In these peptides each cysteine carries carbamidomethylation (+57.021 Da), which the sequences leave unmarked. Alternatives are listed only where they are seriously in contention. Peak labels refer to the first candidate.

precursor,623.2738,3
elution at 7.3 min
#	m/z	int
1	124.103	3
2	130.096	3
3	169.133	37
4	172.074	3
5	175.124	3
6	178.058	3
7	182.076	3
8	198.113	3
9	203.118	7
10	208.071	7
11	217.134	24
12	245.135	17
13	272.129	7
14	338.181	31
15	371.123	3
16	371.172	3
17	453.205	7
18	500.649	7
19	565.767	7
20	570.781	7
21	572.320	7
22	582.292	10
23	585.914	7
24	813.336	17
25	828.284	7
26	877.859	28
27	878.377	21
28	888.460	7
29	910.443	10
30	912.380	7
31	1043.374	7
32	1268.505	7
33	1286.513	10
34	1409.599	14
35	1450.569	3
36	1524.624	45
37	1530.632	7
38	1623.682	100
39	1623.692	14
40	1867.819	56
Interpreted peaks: 338.181 is y2 | 453.205 is y3 | 910.443 is y7 | 1409.599 is y11 | 1524.624 is y12 | 1623.682 is y13 | 877.859 is y14^2 | 245.135 is b2 | 1530.632 is b13 | 217.134 is a2 | 1867.819 is precursor
Ranking: {"LMVDCSHDNSQKDYR": 0.99}
Modified residues: only the fixed ones; Chemical formula: C75H118N24O28S2; Monoisotopic mass: 1866.7989 Da; Precursor mass error: +0.4 ppm; Share of listed intensity explained: 60%; Bond coverage: 7 of 14; Measured neutral mass: 1866.800 Da; Order taken from the database: C5-D8, N9-K12, Y14-R15

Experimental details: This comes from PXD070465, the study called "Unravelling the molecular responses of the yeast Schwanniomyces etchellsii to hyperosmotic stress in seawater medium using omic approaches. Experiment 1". The sample: organism: Schwanniomyces etchellsii; strain: CECT 11406; material: yeast cells. The enzyme used for digestion was trypsin. Mass spectrometer: TripleTOF 6600+.